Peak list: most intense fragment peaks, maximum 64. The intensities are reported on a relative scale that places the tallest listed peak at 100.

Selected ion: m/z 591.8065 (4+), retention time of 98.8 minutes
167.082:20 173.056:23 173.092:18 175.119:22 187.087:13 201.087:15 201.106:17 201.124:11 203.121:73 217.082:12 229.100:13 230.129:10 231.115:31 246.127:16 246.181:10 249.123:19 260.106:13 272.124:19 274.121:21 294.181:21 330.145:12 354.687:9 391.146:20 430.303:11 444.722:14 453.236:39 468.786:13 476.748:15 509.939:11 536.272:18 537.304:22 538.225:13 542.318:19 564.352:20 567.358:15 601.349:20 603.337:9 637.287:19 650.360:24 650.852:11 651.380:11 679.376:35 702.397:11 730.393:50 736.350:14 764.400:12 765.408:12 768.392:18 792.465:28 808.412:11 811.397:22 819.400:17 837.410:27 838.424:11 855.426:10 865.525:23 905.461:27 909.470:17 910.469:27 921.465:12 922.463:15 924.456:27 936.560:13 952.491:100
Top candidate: AEEAHVVTPMSEFAGQIHAIVK
P(correct): 99%
Precursor error: +1.1 ppm | Explained intensity: 22% | Bond coverage: 12 of 21 | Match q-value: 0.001 | Protein: Vitellogenin (NEMVEDRAFT_v1g205229, A7S177) | Residues: 313-334 | Taxon: Nematostella vectensis | Measured neutral mass: 2363.197 Da | Residues whose order the peaks leave open: A1-E2, E3-H5, P9-M10, S11-E12, G15-I17, A19-I20, V21-K22
Peak annotations:
167.082 20 ?
173.056 23 ?
173.092 18 a(2)
175.119 22 ?
187.087 13 ?
201.087 15 b(2)
201.106 17 ?
201.124 11 ?
203.121 73 ?
217.082 12 ?
229.100 13 ?
230.129 10 ?
231.115 31 ?
246.127 16 ?
246.181 10 y(2)
249.123 19 ?
260.106 13 ?
272.124 19 ?
274.121 21 ?
294.181 21 ?
330.145 12 int TPM
354.687 9 ?
391.146 20 ?
430.303 11 y(4)
444.722 14 ?
453.236 39 ?
468.786 13 y(9)++
476.748 15 ?
509.939 11 y(14)+++
536.272 18 ?
537.304 22 ?
538.225 13 b(5)
542.318 19 y(10)++
564.352 20 ?
567.358 15 y(5)
601.349 20 ?
603.337 9 ?
637.287 19 b(6)
650.360 24 y(12)++
650.852 11 ?
651.380 11 ?
679.376 35 ?
702.397 11 ?
730.393 50 ?
736.350 14 b(7)
764.400 12 y(14)++
765.408 12 ?
768.392 18 ?
792.465 28 ?
808.412 11 ?
811.397 22 ?
819.400 17 b(8)-H2O
837.410 27 b(8)
838.424 11 ?
855.426 10 ?
865.525 23 y(8)
905.461 27 ?
909.470 17 ?
910.469 27 ?
921.465 12 ?
922.463 15 ?
924.456 27 ?
936.560 13 y(9)
952.491 100 ?

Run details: The biological material was derived from Nematostella vectensis. Protease used: trypsin. Instrument = Q Exactive; fragmentation = HCD.